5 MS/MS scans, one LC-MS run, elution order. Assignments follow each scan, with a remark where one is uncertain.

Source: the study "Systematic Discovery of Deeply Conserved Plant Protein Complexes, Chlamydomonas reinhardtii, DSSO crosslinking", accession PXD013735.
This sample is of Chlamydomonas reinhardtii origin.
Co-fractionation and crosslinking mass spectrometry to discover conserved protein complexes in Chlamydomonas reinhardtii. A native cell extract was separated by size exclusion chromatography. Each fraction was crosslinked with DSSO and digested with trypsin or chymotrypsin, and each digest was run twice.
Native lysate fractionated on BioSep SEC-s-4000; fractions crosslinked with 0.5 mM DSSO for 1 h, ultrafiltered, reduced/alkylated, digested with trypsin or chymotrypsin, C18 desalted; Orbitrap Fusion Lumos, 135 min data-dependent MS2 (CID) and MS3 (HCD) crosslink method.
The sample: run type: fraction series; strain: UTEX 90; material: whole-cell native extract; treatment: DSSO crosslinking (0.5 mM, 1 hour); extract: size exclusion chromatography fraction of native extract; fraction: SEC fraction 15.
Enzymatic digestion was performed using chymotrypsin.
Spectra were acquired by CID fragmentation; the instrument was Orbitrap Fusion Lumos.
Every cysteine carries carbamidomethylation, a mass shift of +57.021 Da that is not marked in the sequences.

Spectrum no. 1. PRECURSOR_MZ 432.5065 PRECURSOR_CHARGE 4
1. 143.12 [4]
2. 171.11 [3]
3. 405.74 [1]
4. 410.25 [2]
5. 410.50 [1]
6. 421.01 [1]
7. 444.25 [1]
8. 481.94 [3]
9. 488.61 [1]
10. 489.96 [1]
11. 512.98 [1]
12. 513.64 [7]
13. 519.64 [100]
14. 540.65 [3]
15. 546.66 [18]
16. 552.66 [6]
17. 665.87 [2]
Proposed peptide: AVLLPKKTKGGKGEETA
Posterior probability: 0.90
Monoisotopic mass: 1725.9989 Da
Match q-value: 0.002
Fragment annotation:
1. 143.12 [4] [a2]
2. 171.11 [3] [b2]
3. 405.74 [1] [n/a]
4. 410.25 [2] [n/a]
5. 410.50 [1] [n/a]
6. 421.01 [1] [n/a]
7. 444.25 [1] [y13+++]
8. 481.94 [3] [y14+++]
9. 488.61 [1] [n/a]
10. 489.96 [1] [n/a]
11. 512.98 [1] [b15+++]
12. 513.64 [7] [n/a]
13. 519.64 [100] [y15+++]
14. 540.65 [3] [n/a]
15. 546.66 [18] [b16+++]
16. 552.66 [6] [y16+++]
17. 665.87 [2] [y13++]

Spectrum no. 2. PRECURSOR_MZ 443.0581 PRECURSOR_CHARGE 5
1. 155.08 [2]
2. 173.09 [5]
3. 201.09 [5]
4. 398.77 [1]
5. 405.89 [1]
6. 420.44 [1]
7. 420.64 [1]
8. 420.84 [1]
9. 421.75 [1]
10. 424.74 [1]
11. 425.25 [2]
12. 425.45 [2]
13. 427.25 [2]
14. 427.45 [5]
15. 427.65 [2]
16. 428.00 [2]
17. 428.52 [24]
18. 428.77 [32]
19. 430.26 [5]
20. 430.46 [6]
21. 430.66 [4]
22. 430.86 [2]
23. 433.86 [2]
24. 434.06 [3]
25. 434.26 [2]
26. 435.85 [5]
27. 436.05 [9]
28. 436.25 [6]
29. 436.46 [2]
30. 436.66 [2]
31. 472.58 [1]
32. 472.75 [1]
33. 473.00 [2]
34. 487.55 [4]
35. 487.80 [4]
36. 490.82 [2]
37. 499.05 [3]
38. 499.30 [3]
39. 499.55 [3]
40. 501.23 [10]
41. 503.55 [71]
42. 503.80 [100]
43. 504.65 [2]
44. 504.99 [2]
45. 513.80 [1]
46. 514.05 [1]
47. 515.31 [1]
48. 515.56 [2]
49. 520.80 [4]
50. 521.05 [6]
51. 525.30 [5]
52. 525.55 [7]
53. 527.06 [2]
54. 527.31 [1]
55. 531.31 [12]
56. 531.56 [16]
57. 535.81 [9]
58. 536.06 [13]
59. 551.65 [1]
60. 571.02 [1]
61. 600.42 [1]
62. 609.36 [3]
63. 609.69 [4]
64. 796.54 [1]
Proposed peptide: AEGKDAQKKKM(+15.99)PSPVKRALL
Posterior probability: 0.90
Monoisotopic mass: 2210.2569 Da
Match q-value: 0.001
Protein's organism: Chlamydomonas reinhardtii
Fragment annotation:
1. 155.08 [2] [n/a]
2. 173.09 [5] [a2]
3. 201.09 [5] [b2]
4. 398.77 [1] [y7++]
5. 405.89 [1] [n/a]
6. 420.44 [1] [n/a]
7. 420.64 [1] [n/a]
8. 420.84 [1] [n/a]
9. 421.75 [1] [n/a]
10. 424.74 [1] [n/a]
11. 425.25 [2] [n/a]
12. 425.45 [2] [n/a]
13. 427.25 [2] [n/a]
14. 427.45 [5] [n/a]
15. 427.65 [2] [n/a]
16. 428.00 [2] [n/a]
17. 428.52 [24] [n/a]
18. 428.77 [32] [n/a]
19. 430.26 [5] [precursor-CH4SO^5]
20. 430.46 [6] [precursor-CH4SO^5 M+1]
21. 430.66 [4] [precursor-CH4SO^5 M+2]
22. 430.86 [2] [precursor-CH4SO^5 M+3]
23. 433.86 [2] [n/a]
24. 434.06 [3] [n/a]
25. 434.26 [2] [n/a]
26. 435.85 [5] [n/a]
27. 436.05 [9] [n/a]
28. 436.25 [6] [n/a]
29. 436.46 [2] [n/a]
30. 436.66 [2] [n/a]
31. 472.58 [1] [b13+++]
32. 472.75 [1] [n/a]
33. 473.00 [2] [n/a]
34. 487.55 [4] [n/a]
35. 487.80 [4] [n/a]
36. 490.82 [2] [y9++]
37. 499.05 [3] [n/a]
38. 499.30 [3] [n/a]
39. 499.55 [3] [n/a]
40. 501.23 [10] [b5]
41. 503.55 [71] [n/a]
42. 503.80 [100] [n/a]
43. 504.65 [2] [y13+++]
44. 504.99 [2] [y13+++ M+1]
45. 513.80 [1] [n/a]
46. 514.05 [1] [n/a]
47. 515.31 [1] [n/a]
48. 515.56 [2] [n/a]
49. 520.80 [4] [n/a]
50. 521.05 [6] [n/a]
51. 525.30 [5] [n/a]
52. 525.55 [7] [n/a]
53. 527.06 [2] [n/a]
54. 527.31 [1] [n/a]
55. 531.31 [12] [n/a]
56. 531.56 [16] [n/a]
57. 535.81 [9] [n/a]
58. 536.06 [13] [n/a]
59. 551.65 [1] [n/a]
60. 571.02 [1] [y15+++]
61. 600.42 [1] [y5]
62. 609.36 [3] [y16+++]
63. 609.69 [4] [y16+++ M+1]
64. 796.54 [1] [y7]

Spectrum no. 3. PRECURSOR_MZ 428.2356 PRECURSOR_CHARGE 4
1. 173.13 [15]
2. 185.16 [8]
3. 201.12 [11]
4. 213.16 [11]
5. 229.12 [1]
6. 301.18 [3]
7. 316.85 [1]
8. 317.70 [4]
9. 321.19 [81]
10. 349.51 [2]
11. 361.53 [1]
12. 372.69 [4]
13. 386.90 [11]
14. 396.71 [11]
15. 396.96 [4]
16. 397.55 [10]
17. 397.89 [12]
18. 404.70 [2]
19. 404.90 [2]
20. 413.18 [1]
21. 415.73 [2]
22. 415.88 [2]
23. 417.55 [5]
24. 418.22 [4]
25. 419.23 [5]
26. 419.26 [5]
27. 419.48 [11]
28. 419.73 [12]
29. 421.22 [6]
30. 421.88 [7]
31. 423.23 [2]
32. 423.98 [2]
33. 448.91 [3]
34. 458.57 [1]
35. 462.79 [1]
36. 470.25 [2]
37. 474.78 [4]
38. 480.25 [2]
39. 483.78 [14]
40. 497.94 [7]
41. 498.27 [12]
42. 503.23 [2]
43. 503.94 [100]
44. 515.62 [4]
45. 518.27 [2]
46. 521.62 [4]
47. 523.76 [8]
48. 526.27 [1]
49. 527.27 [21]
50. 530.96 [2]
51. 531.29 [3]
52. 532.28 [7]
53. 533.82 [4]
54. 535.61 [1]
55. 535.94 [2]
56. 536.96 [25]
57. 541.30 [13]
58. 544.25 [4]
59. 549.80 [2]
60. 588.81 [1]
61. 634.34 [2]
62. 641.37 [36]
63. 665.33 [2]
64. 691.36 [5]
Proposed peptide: TVKNWDETVKKSKF
Posterior probability: 0.99
Monoisotopic mass: 1708.9148 Da
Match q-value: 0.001
Protein's organism: Chlamydomonas reinhardtii
Fragment annotation:
1. 173.13 [15] [a2]
2. 185.16 [8] [n/a]
3. 201.12 [11] [b2]
4. 213.16 [11] [n/a]
5. 229.12 [1] [n/a]
6. 301.18 [3] [n/a]
7. 316.85 [1] [n/a]
8. 317.70 [4] [n/a]
9. 321.19 [81] [n/a]
10. 349.51 [2] [n/a]
11. 361.53 [1] [n/a]
12. 372.69 [4] [b6++]
13. 386.90 [11] [n/a]
14. 396.71 [11] [n/a]
15. 396.96 [4] [n/a]
16. 397.55 [10] [n/a]
17. 397.89 [12] [n/a]
18. 404.70 [2] [n/a]
19. 404.90 [2] [n/a]
20. 413.18 [1] [n/a]
21. 415.73 [2] [n/a]
22. 415.88 [2] [n/a]
23. 417.55 [5] [n/a]
24. 418.22 [4] [n/a]
25. 419.23 [5] [n/a]
26. 419.26 [5] [y7++]
27. 419.48 [11] [n/a]
28. 419.73 [12] [n/a]
29. 421.22 [6] [n/a]
30. 421.88 [7] [n/a]
31. 423.23 [2] [y10+++]
32. 423.98 [2] [precursor-NH3++++]
33. 448.91 [3] [n/a]
34. 458.57 [1] [n/a]
35. 462.79 [1] [n/a]
36. 470.25 [2] [n/a]
37. 474.78 [4] [y8-H2O++]
38. 480.25 [2] [n/a]
39. 483.78 [14] [y8++]
40. 497.94 [7] [n/a]
41. 498.27 [12] [n/a]
42. 503.23 [2] [n/a]
43. 503.94 [100] [y12+++]
44. 515.62 [4] [b13+++]
45. 518.27 [2] [n/a]
46. 521.62 [4] [n/a]
47. 523.76 [8] [n/a]
48. 526.27 [1] [n/a]
49. 527.27 [21] [n/a]
50. 530.96 [2] [n/a]
51. 531.29 [3] [n/a]
52. 532.28 [7] [n/a]
53. 533.82 [4] [n/a]
54. 535.61 [1] [n/a]
55. 535.94 [2] [n/a]
56. 536.96 [25] [y13+++]
57. 541.30 [13] [y9++]
58. 544.25 [4] [internal KNWD]
59. 549.80 [2] [n/a]
60. 588.81 [1] [n/a]
61. 634.34 [2] [y10++]
62. 641.37 [36] [n/a]
63. 665.33 [2] [n/a]
64. 691.36 [5] [y11++]

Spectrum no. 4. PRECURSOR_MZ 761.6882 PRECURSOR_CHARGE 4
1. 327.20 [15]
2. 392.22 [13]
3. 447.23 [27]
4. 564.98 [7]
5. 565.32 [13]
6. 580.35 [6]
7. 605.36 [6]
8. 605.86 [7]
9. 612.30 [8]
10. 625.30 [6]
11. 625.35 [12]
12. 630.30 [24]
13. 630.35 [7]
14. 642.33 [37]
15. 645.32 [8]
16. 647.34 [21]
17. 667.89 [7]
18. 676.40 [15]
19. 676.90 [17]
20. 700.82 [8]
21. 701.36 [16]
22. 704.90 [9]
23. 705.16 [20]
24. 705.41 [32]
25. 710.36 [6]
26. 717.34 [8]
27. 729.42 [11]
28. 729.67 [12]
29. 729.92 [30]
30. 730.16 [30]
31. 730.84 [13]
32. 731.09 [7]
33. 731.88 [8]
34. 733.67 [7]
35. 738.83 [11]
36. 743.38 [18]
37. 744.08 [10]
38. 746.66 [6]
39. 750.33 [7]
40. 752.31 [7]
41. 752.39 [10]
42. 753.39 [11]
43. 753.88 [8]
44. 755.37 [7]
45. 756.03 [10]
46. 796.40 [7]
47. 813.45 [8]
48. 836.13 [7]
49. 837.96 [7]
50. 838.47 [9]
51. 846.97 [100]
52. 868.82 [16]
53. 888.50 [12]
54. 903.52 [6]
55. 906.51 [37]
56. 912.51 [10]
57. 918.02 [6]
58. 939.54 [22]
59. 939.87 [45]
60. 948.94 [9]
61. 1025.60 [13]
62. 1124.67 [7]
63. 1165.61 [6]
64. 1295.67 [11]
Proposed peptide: NLVIVKKGEQELPGLTDEEKPRIRGPK
Posterior probability: 0.60
Fragment annotation:
1. 327.20 [15] [b3]
2. 392.22 [13] [n/a]
3. 447.23 [27] [n/a]
4. 564.98 [7] [y15+++]
5. 565.32 [13] [y15+++ M+1]
6. 580.35 [6] [n/a]
7. 605.36 [6] [y10++]
8. 605.86 [7] [y10++ M+1]
9. 612.30 [8] [n/a]
10. 625.30 [6] [n/a]
11. 625.35 [12] [n/a]
12. 630.30 [24] [n/a]
13. 630.35 [7] [n/a]
14. 642.33 [37] [n/a]
15. 645.32 [8] [n/a]
16. 647.34 [21] [n/a]
17. 667.89 [7] [b12-NH3++]
18. 676.40 [15] [b12++]
19. 676.90 [17] [b12++ M+1]
20. 700.82 [8] [n/a]
21. 701.36 [16] [n/a]
22. 704.90 [9] [y25++++]
23. 705.16 [20] [y25++++ M+1]
24. 705.41 [32] [y25++++ M+2]
25. 710.36 [6] [n/a]
26. 717.34 [8] [n/a]
27. 729.42 [11] [n/a]
28. 729.67 [12] [n/a]
29. 729.92 [30] [n/a]
30. 730.16 [30] [n/a]
31. 730.84 [13] [n/a]
32. 731.09 [7] [n/a]
33. 731.88 [8] [n/a]
34. 733.67 [7] [n/a]
35. 738.83 [11] [n/a]
36. 743.38 [18] [n/a]
37. 744.08 [10] [n/a]
38. 746.66 [6] [n/a]
39. 750.33 [7] [n/a]
40. 752.31 [7] [n/a]
41. 752.39 [10] [n/a]
42. 753.39 [11] [n/a]
43. 753.88 [8] [n/a]
44. 755.37 [7] [n/a]
45. 756.03 [10] [n/a]
46. 796.40 [7] [n/a]
47. 813.45 [8] [n/a]
48. 836.13 [7] [n/a]
49. 837.96 [7] [y15-H2O++]
50. 838.47 [9] [y15-NH3++]
51. 846.97 [100] [y15++]
52. 868.82 [16] [y23+++]
53. 888.50 [12] [n/a]
54. 903.52 [6] [y16++]
55. 906.51 [37] [y24+++]
56. 912.51 [10] [n/a]
57. 918.02 [6] [b17++]
58. 939.54 [22] [y25+++]
59. 939.87 [45] [y25+++ M+1]
60. 948.94 [9] [n/a]
61. 1025.60 [13] [n/a]
62. 1124.67 [7] [n/a]
63. 1165.61 [6] [n/a]
64. 1295.67 [11] [n/a]

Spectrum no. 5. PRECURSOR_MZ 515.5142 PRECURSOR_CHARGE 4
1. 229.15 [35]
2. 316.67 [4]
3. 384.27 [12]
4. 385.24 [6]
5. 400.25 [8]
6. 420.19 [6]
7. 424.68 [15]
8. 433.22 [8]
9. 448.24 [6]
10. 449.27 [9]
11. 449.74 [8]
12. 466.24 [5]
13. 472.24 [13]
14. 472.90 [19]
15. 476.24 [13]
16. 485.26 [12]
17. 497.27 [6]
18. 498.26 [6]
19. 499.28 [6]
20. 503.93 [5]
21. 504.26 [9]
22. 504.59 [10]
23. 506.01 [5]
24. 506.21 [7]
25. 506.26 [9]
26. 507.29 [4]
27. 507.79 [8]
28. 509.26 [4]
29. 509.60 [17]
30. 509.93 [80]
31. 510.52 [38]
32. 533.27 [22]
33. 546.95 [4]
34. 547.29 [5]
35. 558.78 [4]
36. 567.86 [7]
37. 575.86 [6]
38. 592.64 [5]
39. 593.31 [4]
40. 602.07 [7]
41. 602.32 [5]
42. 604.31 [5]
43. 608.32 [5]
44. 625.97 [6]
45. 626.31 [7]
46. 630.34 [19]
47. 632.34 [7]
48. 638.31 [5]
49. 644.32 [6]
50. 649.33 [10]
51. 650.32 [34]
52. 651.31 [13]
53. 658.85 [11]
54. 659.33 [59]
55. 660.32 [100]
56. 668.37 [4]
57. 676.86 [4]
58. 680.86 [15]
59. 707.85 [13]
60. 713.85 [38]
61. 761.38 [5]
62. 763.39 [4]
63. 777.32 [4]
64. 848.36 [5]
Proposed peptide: VMRADKPIAEGEEVLHTY selected as M+1
Posterior probability: 0.90
Monoisotopic mass: 2057.0252 Da
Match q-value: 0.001
Protein's organism: Chlamydomonas reinhardtii
Fragment annotation:
1. 229.15 [35] [n/a]
2. 316.67 [4] [y5++]
3. 384.27 [12] [n/a]
4. 385.24 [6] [n/a]
5. 400.25 [8] [n/a]
6. 420.19 [6] [y3]
7. 424.68 [15] [n/a]
8. 433.22 [8] [b12+++]
9. 448.24 [6] [n/a]
10. 449.27 [9] [n/a]
11. 449.74 [8] [n/a]
12. 466.24 [5] [n/a]
13. 472.24 [13] [n/a]
14. 472.90 [19] [n/a]
15. 476.24 [13] [b13+++]
16. 485.26 [12] [n/a]
17. 497.27 [6] [n/a]
18. 498.26 [6] [n/a]
19. 499.28 [6] [n/a]
20. 503.93 [5] [n/a]
21. 504.26 [9] [n/a]
22. 504.59 [10] [n/a]
23. 506.01 [5] [n/a]
24. 506.21 [7] [n/a]
25. 506.26 [9] [n/a]
26. 507.29 [4] [n/a]
27. 507.79 [8] [n/a]
28. 509.26 [4] [b14+++]
29. 509.60 [17] [b14+++ M+1]
30. 509.93 [80] [n/a]
31. 510.52 [38] [n/a]
32. 533.27 [22] [y4]
33. 546.95 [4] [b15+++]
34. 547.29 [5] [b15+++ M+1]
35. 558.78 [4] [n/a]
36. 567.86 [7] [n/a]
37. 575.86 [6] [n/a]
38. 592.64 [5] [b16+++]
39. 593.31 [4] [n/a]
40. 602.07 [7] [n/a]
41. 602.32 [5] [n/a]
42. 604.31 [5] [n/a]
43. 608.32 [5] [n/a]
44. 625.97 [6] [n/a]
45. 626.31 [7] [n/a]
46. 630.34 [19] [n/a]
47. 632.34 [7] [y5]
48. 638.31 [5] [n/a]
49. 644.32 [6] [n/a]
50. 649.33 [10] [b12++]
51. 650.32 [34] [n/a]
52. 651.31 [13] [n/a]
53. 658.85 [11] [n/a]
54. 659.33 [59] [n/a]
55. 660.32 [100] [n/a]
56. 668.37 [4] [n/a]
57. 676.86 [4] [n/a]
58. 680.86 [15] [n/a]
59. 707.85 [13] [n/a]
60. 713.85 [38] [b13++]
61. 761.38 [5] [y6]
62. 763.39 [4] [b14++]
63. 777.32 [4] [n/a]
64. 848.36 [5] [n/a]